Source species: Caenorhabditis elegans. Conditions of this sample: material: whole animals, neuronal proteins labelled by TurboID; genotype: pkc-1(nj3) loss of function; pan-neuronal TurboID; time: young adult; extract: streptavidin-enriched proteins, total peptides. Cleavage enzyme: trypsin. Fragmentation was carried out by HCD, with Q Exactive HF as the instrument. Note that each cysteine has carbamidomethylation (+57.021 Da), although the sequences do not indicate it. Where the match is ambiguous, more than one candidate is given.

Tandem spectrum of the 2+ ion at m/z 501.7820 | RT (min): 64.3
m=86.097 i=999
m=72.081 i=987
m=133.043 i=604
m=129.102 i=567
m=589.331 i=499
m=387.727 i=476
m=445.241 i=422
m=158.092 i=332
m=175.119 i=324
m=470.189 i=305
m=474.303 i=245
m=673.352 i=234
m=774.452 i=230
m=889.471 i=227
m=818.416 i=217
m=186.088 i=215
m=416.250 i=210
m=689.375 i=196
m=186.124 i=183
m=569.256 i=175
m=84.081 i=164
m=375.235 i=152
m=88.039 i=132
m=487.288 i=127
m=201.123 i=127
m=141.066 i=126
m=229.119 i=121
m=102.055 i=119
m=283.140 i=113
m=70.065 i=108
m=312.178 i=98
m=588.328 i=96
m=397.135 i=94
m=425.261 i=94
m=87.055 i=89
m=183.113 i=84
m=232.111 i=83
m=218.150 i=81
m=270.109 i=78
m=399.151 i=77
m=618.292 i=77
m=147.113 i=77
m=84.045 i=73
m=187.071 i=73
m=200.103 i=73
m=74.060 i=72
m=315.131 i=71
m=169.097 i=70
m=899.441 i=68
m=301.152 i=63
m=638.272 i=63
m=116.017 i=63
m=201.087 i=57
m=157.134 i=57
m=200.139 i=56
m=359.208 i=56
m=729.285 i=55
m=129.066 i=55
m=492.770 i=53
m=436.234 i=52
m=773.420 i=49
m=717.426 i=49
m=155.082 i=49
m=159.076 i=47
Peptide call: IDGKDVSIR, 0.99
Modifications: none
Error: -1.1 ppm
Intensity explained: 51%
Organism: Caenorhabditis elegans
What each peak is:
y1: 175.119
y3: 375.235
y4: 474.303
y5: 589.331
y6: 717.426
y7: 774.452
y7^2+: 387.727
y8: 889.471
y8^2+: 445.241
b2: 229.119
y1-NH3: 158.092
y8-H2O^2+: 436.234
a2: 201.123
internal-GK: 186.124
internal-DGK: 301.152
V immonium: 72.081
K-NH3 immonium: 84.081
L/I immonium: 86.097
D immonium: 88.039
Further peaks fit a co-eluting peptide: NAETYLHR (2+, m/z 502.25): b2 186.088, y2 312.178, b3 315.131, y3 425.261, y4 588.328, y5 689.375, y6 818.416